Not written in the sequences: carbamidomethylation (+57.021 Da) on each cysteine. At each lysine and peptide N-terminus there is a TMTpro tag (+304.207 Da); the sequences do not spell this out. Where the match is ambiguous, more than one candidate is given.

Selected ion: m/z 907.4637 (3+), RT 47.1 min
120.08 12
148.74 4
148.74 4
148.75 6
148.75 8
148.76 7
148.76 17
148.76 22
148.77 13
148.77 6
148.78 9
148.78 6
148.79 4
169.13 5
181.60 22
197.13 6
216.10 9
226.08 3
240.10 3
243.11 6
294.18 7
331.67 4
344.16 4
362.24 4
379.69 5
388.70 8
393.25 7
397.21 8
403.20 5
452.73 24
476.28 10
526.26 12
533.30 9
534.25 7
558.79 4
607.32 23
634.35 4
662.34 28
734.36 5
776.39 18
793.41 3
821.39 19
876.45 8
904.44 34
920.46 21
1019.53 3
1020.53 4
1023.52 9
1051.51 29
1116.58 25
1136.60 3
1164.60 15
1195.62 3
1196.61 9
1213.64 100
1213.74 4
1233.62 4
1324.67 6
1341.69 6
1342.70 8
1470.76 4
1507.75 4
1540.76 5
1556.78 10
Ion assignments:
1213.64: y12
904.44: b6
1051.51: b7
662.34: b4
1116.58: y11
607.32: y12++
920.46: y9
821.39: y8
776.39: b5
1164.60: b8
120.08: imm. F
476.28: b2
1556.78: y15
216.10: internal SQ
533.30: b3
1023.52: a7
1196.61: y12-NH3
876.45: a6
1342.70: y13 isotope
534.25: y5
294.18: internal PPV
393.25: internal PPVV
197.13: internal PV
1341.69: y13
1324.67: y13-NH3
243.11: internal NQ
403.20: y4
169.13: internal PV-CO
734.36: y7
634.35: a4
1020.53: y10 isotope
1507.75: b11
558.79: y11++
362.24: b1
344.16: internal SQQ
1233.62: b9-H2O
1019.53: y10
1136.60: a8
1195.62: y12-H2O
Sequences that fit:
#1 GNGENQFISQQPPVVSSIMGNGR (99%)
Mass error: +0.7 ppm
Intensity explained: 70%
Bonds covered: 17 of 22
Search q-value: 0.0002
Organism: Mus musculus
Neutral mass: 2719.369 Da
Residues whose order the peaks leave open: S9-Q10, S17-I18, G20-R23

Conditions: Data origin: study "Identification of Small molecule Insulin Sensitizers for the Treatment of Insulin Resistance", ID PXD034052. The sample was obtained from Mus musculus. Experimental condition: multiplex: pooled TMTpro-16plex channels of mixed experimental conditions. Digestion was done with trypsin. Fragment spectra were generated by HCD and measured on Orbitrap Eclipse.